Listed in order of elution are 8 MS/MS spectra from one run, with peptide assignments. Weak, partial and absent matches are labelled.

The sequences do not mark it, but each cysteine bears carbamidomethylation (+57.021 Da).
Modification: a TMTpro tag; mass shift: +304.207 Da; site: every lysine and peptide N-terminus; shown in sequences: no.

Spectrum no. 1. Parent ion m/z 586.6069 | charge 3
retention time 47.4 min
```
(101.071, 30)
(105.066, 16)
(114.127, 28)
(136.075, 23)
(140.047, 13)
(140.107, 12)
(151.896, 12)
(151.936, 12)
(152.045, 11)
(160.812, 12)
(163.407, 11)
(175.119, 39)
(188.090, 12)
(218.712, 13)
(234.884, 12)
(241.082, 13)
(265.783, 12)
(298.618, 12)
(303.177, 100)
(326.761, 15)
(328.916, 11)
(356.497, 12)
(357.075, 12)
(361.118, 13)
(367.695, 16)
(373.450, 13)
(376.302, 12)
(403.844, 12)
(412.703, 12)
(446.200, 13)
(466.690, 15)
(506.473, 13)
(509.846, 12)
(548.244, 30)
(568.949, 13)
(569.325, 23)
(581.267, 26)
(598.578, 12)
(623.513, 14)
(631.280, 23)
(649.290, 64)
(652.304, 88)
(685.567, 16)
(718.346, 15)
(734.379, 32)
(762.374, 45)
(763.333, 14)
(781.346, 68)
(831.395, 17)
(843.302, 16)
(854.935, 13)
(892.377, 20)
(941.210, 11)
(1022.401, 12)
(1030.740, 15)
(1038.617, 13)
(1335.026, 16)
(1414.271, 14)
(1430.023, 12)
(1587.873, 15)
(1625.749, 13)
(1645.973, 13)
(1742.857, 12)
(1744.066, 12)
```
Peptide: Y[Phospho]TISQEAYDQR
Confidence in the match: 99%
Modified residues: phosphorylation on Y1; Molecular formula: C67[13C]7H114N17[15N]2O28P
Ions assigned: 175.119: y1 +R | 303.177: y2 +Q | 581.267: y4 +YD | 652.304: y5 +A | 781.346: y6 +E | 548.244: b1 +Y[Phospho] | 649.290: b2 +T | 762.374: b3 +I | 763.333: y6-18 | 892.377: y7-17 | 446.200: y7-18^2 | 631.280: b2-18 | 831.395: b4-18 | 734.379: a3 | 101.071: immonium Q | 136.075: immonium Y

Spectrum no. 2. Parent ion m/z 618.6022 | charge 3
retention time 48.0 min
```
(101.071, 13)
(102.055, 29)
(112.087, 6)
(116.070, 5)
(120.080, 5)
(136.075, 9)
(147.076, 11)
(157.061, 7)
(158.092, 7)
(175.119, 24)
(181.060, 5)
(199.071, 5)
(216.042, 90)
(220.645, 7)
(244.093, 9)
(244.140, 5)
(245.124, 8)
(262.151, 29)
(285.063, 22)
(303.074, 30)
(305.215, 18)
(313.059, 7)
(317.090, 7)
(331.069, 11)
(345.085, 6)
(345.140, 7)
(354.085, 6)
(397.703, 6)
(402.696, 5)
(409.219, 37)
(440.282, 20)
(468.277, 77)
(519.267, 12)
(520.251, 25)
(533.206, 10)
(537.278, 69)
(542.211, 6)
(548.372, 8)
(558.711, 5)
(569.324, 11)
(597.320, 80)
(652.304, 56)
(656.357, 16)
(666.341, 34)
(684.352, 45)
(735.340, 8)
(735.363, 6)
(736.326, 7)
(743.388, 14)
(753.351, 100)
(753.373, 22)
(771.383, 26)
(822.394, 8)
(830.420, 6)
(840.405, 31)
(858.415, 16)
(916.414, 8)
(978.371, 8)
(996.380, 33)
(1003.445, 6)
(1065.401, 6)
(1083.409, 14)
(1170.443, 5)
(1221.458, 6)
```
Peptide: YESSSY[Phospho]TDQFSR
Confidence in the match: 99%
Modified residues: phosphorylation on Y6; Molecular formula: C71[13C]7H114N17[15N]2O31P
Ions assigned: 175.119: y1 +R | 262.151: y2 +S | 409.219: y3 +F | 537.278: y4 +Q | 652.304: y5 +D | 753.351: y6 +T | 996.380: y7 +Y[Phospho] | 1083.409: y8 +S | 542.211: y8^2 | 1170.443: y9 +S | 468.277: b1 +Y | 597.320: b2 +E | 684.352: b3 +S | 771.383: b4 +S | 858.415: b5 +S | 158.092: y1-17 | 244.140: y2-18 | 245.124: y2-17 | 519.267: y4-18 | 520.251: y4-17 | 735.340: y6-18 | 736.326: y6-17 | 978.371: y7-18 | 1065.401: y8-18 | 533.206: y8-18^2 | 666.341: b3-18 | 753.373: b4-18 | 840.405: b5-18 | 440.282: a1 | 569.324: a2 | 656.357: a3 | 743.388: a4 | 830.420: a5 | 244.093: int. DQ | 303.074: int. SY[Phospho]-28 | 313.059: int. SY[Phospho]-18 | 317.090: int. Y[Phospho]T-28 | 331.069: int. SY[Phospho] | 345.085: int. Y[Phospho]T | 345.140: int. TDQ | 101.071: immonium Q | 102.055: immonium E | 112.087: immonium R-17 | 120.080: immonium F | 136.075: immonium Y | 216.042: immonium Y(ph) | 305.215: tag ion

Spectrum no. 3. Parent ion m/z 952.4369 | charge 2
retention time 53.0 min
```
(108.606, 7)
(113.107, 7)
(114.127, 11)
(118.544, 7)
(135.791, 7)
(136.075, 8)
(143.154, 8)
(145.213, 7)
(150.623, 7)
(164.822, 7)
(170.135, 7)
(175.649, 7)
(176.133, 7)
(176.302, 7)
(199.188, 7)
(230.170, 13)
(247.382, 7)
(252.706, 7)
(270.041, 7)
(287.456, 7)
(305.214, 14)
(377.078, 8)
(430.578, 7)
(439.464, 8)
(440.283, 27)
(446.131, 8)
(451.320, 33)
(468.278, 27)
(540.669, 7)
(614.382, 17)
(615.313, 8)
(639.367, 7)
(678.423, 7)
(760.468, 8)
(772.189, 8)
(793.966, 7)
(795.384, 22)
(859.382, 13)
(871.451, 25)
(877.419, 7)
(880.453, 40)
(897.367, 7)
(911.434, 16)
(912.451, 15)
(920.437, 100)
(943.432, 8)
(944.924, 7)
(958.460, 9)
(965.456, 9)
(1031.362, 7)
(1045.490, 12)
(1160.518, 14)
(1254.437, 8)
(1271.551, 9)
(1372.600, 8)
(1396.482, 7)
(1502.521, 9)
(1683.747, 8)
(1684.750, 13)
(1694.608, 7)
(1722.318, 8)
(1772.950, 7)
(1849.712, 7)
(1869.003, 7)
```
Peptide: YM[Oxidation]EDSTY[Phospho]YK
Confidence in the match: 99%
Modified residues: oxidation on M2 and phosphorylation on Y7; Molecular formula: C70[13C]14H125N12[15N]4O29PS
Ions assigned: 451.320: y1 +K | 614.382: y2 +Y | 958.460: y4 +TY[Phospho] | 1045.490: y5 +S | 1160.518: y6 +D | 468.278: b1 +Y | 615.313: b2 +M[Oxidation] | 859.382: b4 +ED | 1271.551: y7-18 | 1372.600: y8-64 | 795.384: b4-64 | 440.283: a1 | 920.437: p-64^2 | 943.432: p-18^2 | 136.075: immonium Y | 305.214: tag ion

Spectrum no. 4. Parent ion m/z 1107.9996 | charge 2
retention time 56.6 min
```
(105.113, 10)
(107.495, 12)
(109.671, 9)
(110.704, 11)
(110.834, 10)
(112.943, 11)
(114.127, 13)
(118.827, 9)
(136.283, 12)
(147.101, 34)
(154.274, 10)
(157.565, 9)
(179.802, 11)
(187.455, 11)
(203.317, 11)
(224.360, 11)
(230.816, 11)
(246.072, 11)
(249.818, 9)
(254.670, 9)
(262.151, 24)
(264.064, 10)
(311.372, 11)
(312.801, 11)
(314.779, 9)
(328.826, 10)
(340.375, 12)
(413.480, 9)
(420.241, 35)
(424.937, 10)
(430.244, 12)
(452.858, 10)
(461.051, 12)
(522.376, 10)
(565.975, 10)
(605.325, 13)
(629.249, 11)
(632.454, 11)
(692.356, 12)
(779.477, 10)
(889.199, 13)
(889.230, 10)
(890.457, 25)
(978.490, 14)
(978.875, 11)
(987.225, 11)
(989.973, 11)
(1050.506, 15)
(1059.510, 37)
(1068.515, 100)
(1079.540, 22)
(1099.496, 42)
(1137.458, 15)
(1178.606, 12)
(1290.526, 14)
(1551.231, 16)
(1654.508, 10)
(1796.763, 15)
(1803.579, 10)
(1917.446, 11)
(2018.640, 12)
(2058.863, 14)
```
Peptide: DCSY[Phospho]GAVTSPTSTLESR
Confidence in the match: 85%
Modified residues: phosphorylation on Y4; Molecular formula: C82[13C]7H145N22[15N]2O37PS
Ions assigned: 262.151: y2 +SR | 605.325: y5 +TLE | 692.356: y6 +S | 890.457: y8 +PT | 420.241: b1 +D | 1137.458: b7

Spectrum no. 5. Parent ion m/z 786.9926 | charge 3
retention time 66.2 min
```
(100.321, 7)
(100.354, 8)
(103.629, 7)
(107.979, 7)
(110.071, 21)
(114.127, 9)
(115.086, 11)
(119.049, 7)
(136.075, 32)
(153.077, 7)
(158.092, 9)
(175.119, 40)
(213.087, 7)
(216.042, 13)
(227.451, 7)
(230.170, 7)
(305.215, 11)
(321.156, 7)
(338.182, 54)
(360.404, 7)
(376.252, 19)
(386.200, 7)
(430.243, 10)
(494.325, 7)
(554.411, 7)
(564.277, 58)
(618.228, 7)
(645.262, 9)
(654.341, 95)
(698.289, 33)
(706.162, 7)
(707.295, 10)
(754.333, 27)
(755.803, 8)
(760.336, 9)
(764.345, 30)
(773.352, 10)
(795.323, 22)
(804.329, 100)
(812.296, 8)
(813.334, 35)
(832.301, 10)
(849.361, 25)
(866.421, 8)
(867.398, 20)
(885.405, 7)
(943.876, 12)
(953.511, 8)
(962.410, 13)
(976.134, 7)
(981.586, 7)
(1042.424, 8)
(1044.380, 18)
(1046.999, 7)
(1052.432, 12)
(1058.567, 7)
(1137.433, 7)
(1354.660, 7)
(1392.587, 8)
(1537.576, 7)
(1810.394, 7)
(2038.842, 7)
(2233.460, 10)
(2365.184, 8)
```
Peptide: AYDPDY[Phospho]ERAYS[Phospho]PEYR
Confidence in the match: 98%
Modified residues: phosphorylation on Y6 and phosphorylation on S11; Molecular formula: C93[13C]7H142N22[15N]2O38P2
Ions assigned: 175.119: y1 +R | 338.182: y2 +Y | 564.277: y4 +PE | 376.252: b1 +A | 654.341: b3 +YD | 866.421: b5 +PD | 158.092: y1-17 | 321.156: y2-17 | 867.398: y7-98 | 698.289: y10-98^2 | 755.803: y11-98^2 | 804.329: y12-98^2 | 849.361: b11-98^2 | 962.410: b13-98^2 | 754.333: p-98^3 | 213.087: int. DP | 812.296: int. PDY[Phospho]ERA | 136.075: immonium Y | 216.042: immonium Y(ph) | 305.215: tag ion

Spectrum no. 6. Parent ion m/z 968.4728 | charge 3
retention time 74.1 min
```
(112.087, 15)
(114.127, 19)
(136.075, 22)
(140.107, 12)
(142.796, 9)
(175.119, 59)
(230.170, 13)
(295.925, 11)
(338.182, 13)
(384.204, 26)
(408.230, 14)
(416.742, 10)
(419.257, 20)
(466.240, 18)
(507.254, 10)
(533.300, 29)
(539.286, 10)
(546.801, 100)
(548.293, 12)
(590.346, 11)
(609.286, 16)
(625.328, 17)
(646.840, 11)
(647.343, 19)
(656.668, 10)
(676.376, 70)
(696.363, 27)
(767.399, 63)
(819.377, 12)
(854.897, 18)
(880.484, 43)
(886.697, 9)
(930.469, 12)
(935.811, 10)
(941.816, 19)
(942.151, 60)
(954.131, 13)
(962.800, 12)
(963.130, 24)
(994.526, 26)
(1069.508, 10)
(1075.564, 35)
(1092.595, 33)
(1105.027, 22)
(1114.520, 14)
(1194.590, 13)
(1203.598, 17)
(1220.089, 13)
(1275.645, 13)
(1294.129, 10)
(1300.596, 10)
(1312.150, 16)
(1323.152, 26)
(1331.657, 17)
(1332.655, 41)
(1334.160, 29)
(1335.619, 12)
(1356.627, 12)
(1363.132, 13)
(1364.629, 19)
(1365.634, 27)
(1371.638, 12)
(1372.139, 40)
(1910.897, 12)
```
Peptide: NNYALNTTATY[Phospho]AEPYRPIQYR
Confidence in the match: 50%
Lower-ranked matches: NNYALNTT[Phospho]ATYAEPYRPIQYR [25%]; NNYALNT[Phospho]TATYAEPYRPIQYR [20%]; NNYALNTTAT[Phospho]YAEPYRPIQYR [5%]
Too few site-determining ions to place the modification firmly.
Ions assigned (first sequence): 175.119: y1 +R | 338.182: y2 +Y | 466.240: y3 +Q | 676.376: y5 +PI | 416.742: y6^2 +R | 1092.595: y8 +PY | 546.801: y8^2 | 646.840: y10^2 +AE | 419.257: b1 +N | 533.300: b2 +N | 696.363: b3 +Y | 767.399: b4 +A | 880.484: b5 +L | 994.526: b6 +N | 1114.520: b16^2 | 408.230: y6-17^2 | 1075.564: y8-17 | 1275.645: y10-17 | 1356.627: b20-17^2 | 935.811: p-98^3 | 962.800: p-17^3 | 112.087: immonium R-17 | 136.075: immonium Y | 963.130: p-17^3 iso1

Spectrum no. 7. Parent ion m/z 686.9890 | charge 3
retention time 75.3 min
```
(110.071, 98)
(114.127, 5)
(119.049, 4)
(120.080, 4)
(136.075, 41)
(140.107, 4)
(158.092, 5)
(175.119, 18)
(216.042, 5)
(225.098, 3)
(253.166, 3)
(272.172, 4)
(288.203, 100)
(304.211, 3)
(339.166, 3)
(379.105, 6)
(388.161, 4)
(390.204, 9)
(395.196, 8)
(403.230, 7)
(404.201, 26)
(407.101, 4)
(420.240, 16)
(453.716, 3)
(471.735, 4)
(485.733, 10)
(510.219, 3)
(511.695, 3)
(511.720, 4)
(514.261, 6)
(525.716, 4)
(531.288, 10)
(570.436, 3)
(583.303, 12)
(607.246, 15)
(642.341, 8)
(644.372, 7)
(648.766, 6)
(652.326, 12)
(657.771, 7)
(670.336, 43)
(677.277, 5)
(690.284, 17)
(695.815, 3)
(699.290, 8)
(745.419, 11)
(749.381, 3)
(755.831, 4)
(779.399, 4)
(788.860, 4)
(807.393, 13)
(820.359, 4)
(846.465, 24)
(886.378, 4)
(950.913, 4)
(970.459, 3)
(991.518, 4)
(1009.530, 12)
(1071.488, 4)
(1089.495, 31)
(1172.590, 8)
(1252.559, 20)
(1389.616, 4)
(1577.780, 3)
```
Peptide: DYSHYY[Phospho]TTIQDLR
Confidence in the match: 95%
Modified residues: phosphorylation on Y6; Molecular formula: C83[13C]7H133N20[15N]2O31P
Ions assigned: 175.119: y1 +R | 288.203: y2 +L | 403.230: y3 +D | 531.288: y4 +Q | 644.372: y5 +I | 745.419: y6 +T | 846.465: y7 +T | 1089.495: y8 +Y[Phospho] | 1252.559: y9 +Y | 1389.616: y10 +H | 820.359: y12^2 +YS | 420.240: b1 +D | 583.303: b2 +Y | 670.336: b3 +S | 807.393: b4 +H | 404.201: b4^2 | 970.459: b5 +Y | 485.733: b5^2 | 607.246: b6^2 +Y[Phospho] | 657.771: b7^2 +T | 886.378: b11^2 | 158.092: y1-17 | 514.261: y4-17 | 1071.488: y8-18 | 652.326: b3-18 | 395.196: b4-18^2 | 648.766: b7-18^2 | 699.290: b8-18^2 | 755.831: b9-18^2 | 642.341: a3 | 779.399: a4 | 225.098: int. SH | 379.105: int. YY[Phospho]-28 | 388.161: int. YSH | 407.101: int. YY[Phospho] | 110.071: immonium H | 136.075: immonium Y | 216.042: immonium Y(ph)

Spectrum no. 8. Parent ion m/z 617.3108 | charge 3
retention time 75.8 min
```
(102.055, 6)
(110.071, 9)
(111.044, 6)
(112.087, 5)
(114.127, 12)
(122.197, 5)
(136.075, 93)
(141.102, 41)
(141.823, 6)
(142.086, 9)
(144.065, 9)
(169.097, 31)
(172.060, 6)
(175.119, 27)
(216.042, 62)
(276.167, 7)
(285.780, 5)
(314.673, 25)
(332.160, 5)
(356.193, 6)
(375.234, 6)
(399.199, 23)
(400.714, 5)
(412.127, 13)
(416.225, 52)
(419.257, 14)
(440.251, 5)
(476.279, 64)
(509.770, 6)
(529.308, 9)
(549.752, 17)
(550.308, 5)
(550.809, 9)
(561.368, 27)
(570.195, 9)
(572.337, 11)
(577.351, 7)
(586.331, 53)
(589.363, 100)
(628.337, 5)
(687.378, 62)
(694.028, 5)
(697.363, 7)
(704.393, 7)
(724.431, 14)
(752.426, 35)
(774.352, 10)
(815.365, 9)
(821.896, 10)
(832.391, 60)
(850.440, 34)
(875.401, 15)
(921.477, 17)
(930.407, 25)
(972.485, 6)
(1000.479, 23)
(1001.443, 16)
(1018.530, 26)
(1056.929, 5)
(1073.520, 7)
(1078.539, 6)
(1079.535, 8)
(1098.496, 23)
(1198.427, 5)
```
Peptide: NGLY[Phospho]PAYTGLPGSR
Confidence in the match: 95%
Modified residues: phosphorylation on Y4; Molecular formula: C74[13C]7H126N19[15N]2O26P
Ions assigned: 175.119: y1 +R | 416.225: y4 +PGS | 529.308: y5 +L | 586.331: y6 +G | 687.378: y7 +T | 850.440: y8 +Y | 921.477: y9 +A | 1018.530: y10 +P | 509.770: y10^2 | 419.257: b1 +N | 476.279: b2 +G | 589.363: b3 +L | 832.391: b4 +Y[Phospho] | 1000.479: b6 +PA | 399.199: y4-17 | 572.337: b3-17 | 815.365: b4-17 | 561.368: a3 | 972.485: a6 | 141.102: int. PA-28 | 169.097: int. PA | 332.160: int. PAY | 412.127: int. Y[Phospho]PA | 112.087: immonium R-17 | 136.075: immonium Y | 216.042: immonium Y(ph)

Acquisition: The sample originates from Homo sapiens. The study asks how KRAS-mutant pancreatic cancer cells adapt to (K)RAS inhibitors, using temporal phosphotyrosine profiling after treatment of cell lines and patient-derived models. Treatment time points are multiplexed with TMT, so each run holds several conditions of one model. Experimental condition: strain: SU.86.86; material: pancreatic cancer cells. Cleavage enzyme: trypsin. The fragmentation method was HCD, and the measurements were made on Orbitrap Exploris 480.